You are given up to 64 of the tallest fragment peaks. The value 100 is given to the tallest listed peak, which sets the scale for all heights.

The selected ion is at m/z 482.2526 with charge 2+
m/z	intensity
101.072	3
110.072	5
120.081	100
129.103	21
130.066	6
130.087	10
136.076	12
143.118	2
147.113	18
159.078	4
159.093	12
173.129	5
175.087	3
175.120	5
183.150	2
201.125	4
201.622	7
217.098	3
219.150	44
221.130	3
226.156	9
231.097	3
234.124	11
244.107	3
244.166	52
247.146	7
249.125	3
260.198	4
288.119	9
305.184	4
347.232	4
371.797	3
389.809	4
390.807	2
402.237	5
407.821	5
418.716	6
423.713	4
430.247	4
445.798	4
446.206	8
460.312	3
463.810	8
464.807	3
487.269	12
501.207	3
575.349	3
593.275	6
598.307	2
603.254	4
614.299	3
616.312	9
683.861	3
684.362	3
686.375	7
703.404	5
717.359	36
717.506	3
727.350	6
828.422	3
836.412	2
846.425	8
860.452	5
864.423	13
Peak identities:
147.11: y1 +K
244.17: y2 +P
430.25: y3 +W
487.27: y4 +G
616.31: y5 +E
717.36: y6 +T
864.42: y7 +F
247.15: b2 +VF
129.10: y1-H2O
130.09: y1-NH3
226.16: y2-H2O
846.43: y7-H2O
423.71: y7-H2O^2
219.15: a2
221.13: internal-FT-CO
231.10: internal-TE
244.11: internal-GW
249.13: internal-FT
288.12: internal-TEG
120.08: imm(F)
159.09: imm(W)
Proposed peptides:
1. VFTEGWPK (prob. 0.99)
Modified residues: none
Chemical formula: C47H66N10O12
Calculated mass: 962.4862 Da
Mass error: +4.6 ppm
Intensity explained: 66%
Bond coverage: 7 of 7
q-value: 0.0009
Observed mass: 962.491 Da
Peptide ends: one end was not made by the enzyme

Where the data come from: Species sampled: Saccharomyces cerevisiae. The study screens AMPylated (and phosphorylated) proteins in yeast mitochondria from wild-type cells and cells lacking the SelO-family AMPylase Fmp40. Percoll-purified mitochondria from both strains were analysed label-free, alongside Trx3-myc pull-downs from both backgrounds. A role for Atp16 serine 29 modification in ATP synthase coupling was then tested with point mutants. Experimental condition: material: mitochondria; genotype: wild type; method: Orbitrap Exploris 480, DDA positive mode. Digestion: trypsin. MS/MS fragmentation: HCD.